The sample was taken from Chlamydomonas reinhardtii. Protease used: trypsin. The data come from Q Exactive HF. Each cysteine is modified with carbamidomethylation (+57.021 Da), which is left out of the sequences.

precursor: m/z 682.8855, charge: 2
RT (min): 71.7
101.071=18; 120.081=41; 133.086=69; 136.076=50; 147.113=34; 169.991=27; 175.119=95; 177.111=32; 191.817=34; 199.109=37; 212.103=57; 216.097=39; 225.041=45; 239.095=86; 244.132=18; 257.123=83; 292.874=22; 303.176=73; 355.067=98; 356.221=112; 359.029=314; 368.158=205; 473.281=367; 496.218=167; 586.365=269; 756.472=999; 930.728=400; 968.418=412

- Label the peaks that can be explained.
  175.119 (y1), 303.176 (y3), 473.281 (y5), 586.365 (y6), 756.472 (y8), 368.158 (b3), 496.218 (b4), 212.103 (a2), 257.123 (internal-QQ), 101.071 (Imm-Q)

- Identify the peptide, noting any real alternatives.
  1. (pyro)-QQQQLGLLGLAGR (confidence 0.99)

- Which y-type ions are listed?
  y1, y3, y5, y6 and y8.